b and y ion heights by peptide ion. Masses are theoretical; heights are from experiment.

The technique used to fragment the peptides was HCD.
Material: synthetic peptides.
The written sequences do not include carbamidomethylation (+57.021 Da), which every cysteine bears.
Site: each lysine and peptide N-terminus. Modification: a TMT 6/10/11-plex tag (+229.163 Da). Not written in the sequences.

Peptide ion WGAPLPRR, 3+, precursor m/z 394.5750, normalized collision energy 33
mz[175.119]=54 y1
mz[214.640]=18 y3^2+
mz[271.182]=2 y4^2+
mz[319.708]=23 y5^2+
mz[331.220]=2 y2
mz[355.227]=4 y6^2+
mz[383.738]=15 y7^2+
mz[416.250]=5 b1
mz[428.273]=40 y3
mz[473.271]=43 b2
mz[504.303]=6 b7^2+
mz[541.357]=3 y4
mz[544.308]=100 b3
mz[638.410]=7 y5
mz[641.361]=1 b4
mz[754.445]=3 b5
mz[766.468]=4 y7

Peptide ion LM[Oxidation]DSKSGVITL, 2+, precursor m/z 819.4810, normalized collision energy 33
mz[132.102]=1 y1
mz[233.150]=9 y2
mz[343.254]=24 b1
mz[346.234]=2 y3
mz[445.302]=1 y4
mz[490.290]=5 b2
mz[525.307]=7 b5^2+
mz[568.823]=7 b6^2+
mz[597.334]=16 b7^2+
mz[605.317]=31 b3
mz[646.868]=86 b8^2+
mz[692.349]=2 b4
mz[703.410]=100 b9^2+
mz[753.934]=58 b10^2+
mz[946.613]=3 y7
mz[1033.646]=35 y8
mz[1148.672]=6 y9
mz[1292.728]=2 b8
mz[1295.708]=3 y10

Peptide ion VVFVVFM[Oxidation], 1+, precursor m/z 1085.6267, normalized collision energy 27
mz[166.053]=2 y1
mz[313.122]=6 y2
mz[329.239]=17 b1
mz[412.190]=3 y3
mz[428.307]=27 b2
mz[575.375]=41 b3
mz[674.444]=83 b4
mz[757.395]=3 y6
mz[773.512]=100 b5
mz[920.581]=39 b6

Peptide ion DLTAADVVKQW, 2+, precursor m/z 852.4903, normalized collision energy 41
mz[345.197]=80 b1
mz[458.281]=29 b2
mz[559.329]=33 b3
mz[630.366]=25 b4
mz[686.416]=8 b9^2+
mz[690.414]=21 y3
mz[701.403]=17 b5
mz[750.445]=3 b10^2+
mz[789.482]=9 y4
mz[816.430]=100 b6
mz[888.550]=9 y5
mz[915.498]=27 b7
mz[1003.577]=4 y6
mz[1014.567]=12 b8
mz[1074.615]=4 y7
mz[1145.652]=2 y8
mz[1246.699]=2 y9
mz[1359.783]=1 y10

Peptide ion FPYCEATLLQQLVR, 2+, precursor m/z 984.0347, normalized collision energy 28
mz[175.119]=12 y1
mz[377.239]=100 b1
mz[387.271]=2 y3
mz[474.291]=2 b2
mz[515.330]=3 y4
mz[637.355]=4 b3
mz[643.389]=5 y5
mz[756.473]=5 y6
mz[795.919]=16 y13^2+
mz[797.385]=3 b4
mz[869.557]=3 y7
mz[926.428]=6 b5
mz[970.604]=7 y8
mz[997.465]=4 b6
mz[1041.641]=9 y9
mz[1098.513]=5 b7
mz[1170.684]=4 y10
mz[1211.597]=5 b8
mz[1324.681]=6 b9
mz[1330.715]=4 y11
mz[1493.778]=3 y12
mz[1590.831]=51 y13

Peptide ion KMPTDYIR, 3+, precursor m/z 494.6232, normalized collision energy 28
mz[175.119]=25 y1
mz[294.218]=10 b1^2+
mz[359.738]=18 b2^2+
mz[451.266]=33 y3
mz[458.788]=3 b4^2+
mz[516.302]=100 b5^2+
mz[597.833]=28 b6^2+
mz[654.375]=17 b7^2+
mz[764.394]=7 y6